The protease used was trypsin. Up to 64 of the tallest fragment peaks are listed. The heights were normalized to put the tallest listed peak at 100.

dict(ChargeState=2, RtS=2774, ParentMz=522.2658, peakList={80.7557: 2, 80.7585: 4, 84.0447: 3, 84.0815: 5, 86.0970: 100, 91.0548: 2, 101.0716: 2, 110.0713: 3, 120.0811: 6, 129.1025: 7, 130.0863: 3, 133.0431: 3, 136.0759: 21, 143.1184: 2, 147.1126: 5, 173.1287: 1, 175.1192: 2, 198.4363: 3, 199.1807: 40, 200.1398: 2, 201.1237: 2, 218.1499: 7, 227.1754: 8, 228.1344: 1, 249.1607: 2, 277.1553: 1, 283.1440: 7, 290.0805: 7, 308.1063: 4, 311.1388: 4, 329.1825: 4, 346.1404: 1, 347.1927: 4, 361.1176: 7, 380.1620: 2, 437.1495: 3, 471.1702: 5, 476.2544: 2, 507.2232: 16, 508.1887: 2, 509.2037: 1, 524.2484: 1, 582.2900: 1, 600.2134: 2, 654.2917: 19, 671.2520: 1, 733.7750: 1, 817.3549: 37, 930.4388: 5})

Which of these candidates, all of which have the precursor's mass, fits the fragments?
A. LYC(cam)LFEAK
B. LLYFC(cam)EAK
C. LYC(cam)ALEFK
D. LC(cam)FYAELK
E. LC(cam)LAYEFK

LLYFC(cam)EAK, candidate B. b and y ions with a match: 5 for A, 8 for B, 3 for C, 2 for D and 2 for E.

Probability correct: 99%
Fragment assignments: 147.1126 -> y1, 218.1499 -> y2, 347.1927 -> y3, 507.2232 -> y4, 654.2917 -> y5, 817.3549 -> y6, 930.4388 -> y7, 227.1754 -> b2, 129.1025 -> y1-H2O, 130.0863 -> y1-NH3, 200.1398 -> y2-H2O, 201.1237 -> y2-NH3, 329.1825 -> y3-H2O, 199.1807 -> a2, 249.1607 -> LY-CO internal, 277.1553 -> LY internal, 283.1440 -> YF-CO internal, 290.0805 -> C(cam)E internal, 308.1063 -> FC(cam) internal, 311.1388 -> YF internal, 361.1176 -> C(cam)EA internal, 437.1495 -> FC(cam)E internal, 471.1702 -> YFC(cam) internal, 508.1887 -> FC(cam)EA internal, 600.2134 -> YFC(cam)E internal, 84.0447 -> immonium E-H2O, 84.0815 -> immonium K-NH3, 86.0970 -> immonium L/I, 120.0811 -> immonium F, 133.0431 -> immonium C(cam), 136.0759 -> immonium Y